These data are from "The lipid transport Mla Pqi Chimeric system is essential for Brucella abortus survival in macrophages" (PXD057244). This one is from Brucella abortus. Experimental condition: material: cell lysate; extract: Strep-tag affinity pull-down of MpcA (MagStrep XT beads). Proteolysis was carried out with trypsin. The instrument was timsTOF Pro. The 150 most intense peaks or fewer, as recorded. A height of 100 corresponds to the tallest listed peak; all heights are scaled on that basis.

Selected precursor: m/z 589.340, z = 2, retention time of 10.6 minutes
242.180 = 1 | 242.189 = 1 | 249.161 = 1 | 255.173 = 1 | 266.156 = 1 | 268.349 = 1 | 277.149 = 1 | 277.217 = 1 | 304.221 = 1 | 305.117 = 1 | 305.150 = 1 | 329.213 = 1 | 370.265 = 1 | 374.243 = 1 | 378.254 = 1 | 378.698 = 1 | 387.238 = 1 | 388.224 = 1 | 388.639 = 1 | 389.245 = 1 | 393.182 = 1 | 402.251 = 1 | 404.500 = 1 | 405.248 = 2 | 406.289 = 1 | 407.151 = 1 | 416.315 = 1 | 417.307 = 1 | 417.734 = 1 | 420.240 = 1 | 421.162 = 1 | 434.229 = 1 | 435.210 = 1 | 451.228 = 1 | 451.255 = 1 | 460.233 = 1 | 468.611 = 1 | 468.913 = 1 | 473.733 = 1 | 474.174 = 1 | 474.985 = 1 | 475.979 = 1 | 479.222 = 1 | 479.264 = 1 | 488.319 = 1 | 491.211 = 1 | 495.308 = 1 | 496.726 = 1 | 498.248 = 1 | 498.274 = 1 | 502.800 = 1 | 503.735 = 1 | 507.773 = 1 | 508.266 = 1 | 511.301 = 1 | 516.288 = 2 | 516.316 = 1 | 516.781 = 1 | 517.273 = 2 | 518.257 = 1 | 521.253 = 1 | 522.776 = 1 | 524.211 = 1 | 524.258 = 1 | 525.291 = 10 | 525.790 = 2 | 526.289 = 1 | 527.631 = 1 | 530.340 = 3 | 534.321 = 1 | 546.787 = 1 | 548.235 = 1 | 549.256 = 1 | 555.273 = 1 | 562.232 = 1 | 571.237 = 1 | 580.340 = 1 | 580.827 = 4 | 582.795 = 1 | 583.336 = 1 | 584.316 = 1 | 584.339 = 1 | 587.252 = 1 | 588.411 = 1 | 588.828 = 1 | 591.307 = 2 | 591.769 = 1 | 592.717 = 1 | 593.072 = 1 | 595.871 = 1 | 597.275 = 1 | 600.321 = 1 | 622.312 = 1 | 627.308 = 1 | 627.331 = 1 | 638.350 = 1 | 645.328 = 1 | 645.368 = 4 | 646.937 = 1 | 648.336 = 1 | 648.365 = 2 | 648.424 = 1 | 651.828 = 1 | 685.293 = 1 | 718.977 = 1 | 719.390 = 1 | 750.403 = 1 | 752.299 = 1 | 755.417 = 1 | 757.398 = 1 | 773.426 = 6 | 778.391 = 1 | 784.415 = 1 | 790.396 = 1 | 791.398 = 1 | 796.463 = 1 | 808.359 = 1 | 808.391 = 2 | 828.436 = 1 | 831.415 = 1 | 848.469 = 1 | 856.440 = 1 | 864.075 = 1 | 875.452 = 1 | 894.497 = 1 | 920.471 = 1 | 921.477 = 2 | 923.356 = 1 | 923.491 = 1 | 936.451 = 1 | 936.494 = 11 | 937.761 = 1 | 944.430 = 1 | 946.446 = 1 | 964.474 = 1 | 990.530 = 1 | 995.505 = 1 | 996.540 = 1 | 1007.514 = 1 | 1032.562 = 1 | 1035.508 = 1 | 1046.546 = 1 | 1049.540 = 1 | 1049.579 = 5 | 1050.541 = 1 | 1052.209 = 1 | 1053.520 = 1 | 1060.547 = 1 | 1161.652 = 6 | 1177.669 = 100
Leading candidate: KLYQDNIRK (confident, 99%)
Mods: none; Elemental formula: C52H88N16O15; Intensity explained: 73%; Backbone bonds with an ion: 7 of 8; Measured neutral mass: 1176.665 Da
Assigned peaks: parent at 1177.67 | y7 at 936.49 | y8++ at 525.29 | y6 at 773.43 | y8 at 1049.58 | y5 at 645.37 | parent-NH3++ at 580.83 | y4 at 530.34 | b8++ at 516.29 | y8++ 13C at 525.79 | b3 at 405.25 | y8++ 13C2 at 526.29 | y8-NH3++ at 516.78 | b5 at 648.34 | y6-NH3++ at 378.70 | b7 at 875.45 | b2 at 242.19 | y7-NH3++ at 460.23 | parent-H2O++ at 580.34 | y6-H2O at 755.42 | b8-NH3++ at 507.77 | b3-NH3 at 388.22 | b3-H2O at 387.24 | y8-NH3 at 1032.56